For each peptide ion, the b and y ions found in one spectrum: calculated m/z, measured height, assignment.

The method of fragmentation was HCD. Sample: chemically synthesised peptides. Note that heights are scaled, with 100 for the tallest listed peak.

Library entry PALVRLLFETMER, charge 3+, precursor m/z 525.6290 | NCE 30
169.097 [15] (b2);
175.119 [8] (y1);
269.179 [2] (b5++);
325.721 [3] (b6++);
382.263 [6] (b7++);
455.797 [2] (b8++);
536.250 [9] (y4);
597.819 [3] (y9++);
647.353 [20] (y10++);
665.292 [7] (y5);
703.895 [77] (y11++);
739.413 [100] (y12++);
812.361 [4] (y6);
925.445 [2] (y7)

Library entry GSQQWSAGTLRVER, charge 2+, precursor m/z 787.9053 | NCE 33
145.061 [7] (b2);
175.119 [100] (y1);
273.119 [20] (b3);
304.162 [10] (y2);
401.178 [31] (b4);
403.230 [18] (y3);
415.746 [4] (y7++);
451.264 [8] (y8++);
494.780 [8] (y9++);
587.257 [16] (b5);
587.820 [20] (y10++);
651.849 [15] (y11++);
672.415 [3] (y5);
674.289 [6] (b6);
715.879 [15] (y12++);
759.395 [10] (y13++);
802.348 [2] (b8);
830.484 [10] (y7);
901.521 [10] (y8);
988.553 [22] (y9);
1172.581 [8] (b11);
1174.633 [15] (y10);
1271.649 [3] (b12);
1302.691 [4] (y11);
1400.692 [49] (b13)

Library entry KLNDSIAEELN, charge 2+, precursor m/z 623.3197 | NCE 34
133.061 [100] (y1);
242.186 [3] (b2);
246.145 [28] (y2);
336.190 [1] (b6++);
356.229 [3] (b3);
371.708 [3] (b7++);
375.187 [1] (y3);
436.230 [2] (b8++);
471.256 [9] (b4);
500.751 [1] (b9++);
558.288 [6] (b5);
575.267 [1] (y5);
671.372 [23] (b6);
742.409 [20] (b7);
871.452 [28] (b8);
1000.495 [39] (b9);
1113.579 [6] (b10)

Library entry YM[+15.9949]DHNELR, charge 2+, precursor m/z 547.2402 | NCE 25
175.119 [28] (y1);
288.203 [23] (y2);
311.106 [36] (b2);
334.677 [14] (y5++);
426.133 [12] (b3);
465.709 [51] (y7++);
531.289 [29] (y4);
563.192 [23] (b4);
668.347 [31] (y5);
783.374 [100] (y6);
806.277 [12] (b6)

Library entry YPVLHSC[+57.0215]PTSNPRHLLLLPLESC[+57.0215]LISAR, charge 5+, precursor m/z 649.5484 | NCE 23
175.119 [10] (y1);
223.640 [4] (y4++);
246.156 [11] (y2);
261.123 [4] (b2);
280.182 [6] (y5++);
333.188 [69] (y3);
360.192 [15] (b3);
360.197 [15] (y6++);
403.713 [15] (y7++);
446.272 [100] (y4);
468.234 [6] (y8++);
559.356 [60] (y5);
573.303 [59] (y10++);
587.295 [14] (b15+++);
610.335 [29] (b5);
624.989 [46] (b16+++);
629.845 [8] (y11++);
662.684 [98] (b17+++);
700.379 [82] (b18+++);
719.387 [26] (y6);
732.730 [12] (b19+++);
770.424 [17] (b20+++);
806.419 [42] (y7);
813.439 [31] (b21+++);
842.449 [12] (b22+++);
880.438 [9] (b15++);
895.793 [5] (b23+++);
935.461 [22] (y8);
936.981 [9] (b16++);
993.523 [19] (b17++);
1050.065 [22] (b18++);
1145.598 [9] (y10)

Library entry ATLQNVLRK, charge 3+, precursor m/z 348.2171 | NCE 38
147.113 [14] (y1);
173.092 [18] (b2);
258.187 [5] (y4++);
303.214 [27] (y2);
416.298 [57] (y3);
515.366 [38] (y4);
629.409 [100] (y5);
740.430 [42] (b7);
757.468 [66] (y6)

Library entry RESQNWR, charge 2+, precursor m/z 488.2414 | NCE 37
175.119 [100] (y1);
501.242 [19] (b4);
615.284 [59] (b5);
690.332 [44] (y5);
801.364 [22] (b6);
819.374 [38] (y6)

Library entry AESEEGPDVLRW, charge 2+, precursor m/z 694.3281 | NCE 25
201.087 [31] (b2);
205.097 [6] (y1);
288.119 [12] (b3);
361.198 [16] (y2);
393.219 [2] (y6++);
417.162 [12] (b4);
421.730 [1] (y7++);
474.282 [22] (y3);
486.251 [9] (y8++);
546.204 [16] (b5);
550.772 [2] (y9++);
573.351 [9] (y4);
592.283 [8] (b11++);
594.288 [25] (y10++);
603.226 [8] (b6);
658.810 [3] (y11++);
688.378 [3] (y5);
785.430 [47] (y6);
815.305 [2] (b8);
842.452 [100] (y7);
914.374 [6] (b9);
971.495 [50] (y8);
1027.458 [4] (b10);
1100.537 [15] (y9);
1183.559 [6] (b11);
1187.569 [43] (y10)

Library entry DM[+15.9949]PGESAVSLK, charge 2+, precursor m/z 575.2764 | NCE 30
147.113 [4] (y1);
260.197 [1] (y2);
263.070 [33] (b2);
347.229 [6] (y3);
417.144 [1] (b4);
444.245 [40] (y9++);
446.297 [3] (y4);
517.334 [2] (y5);
517.763 [2] (y10++);
604.366 [8] (y6);
733.409 [5] (y7);
790.430 [12] (y8);
887.483 [100] (y9)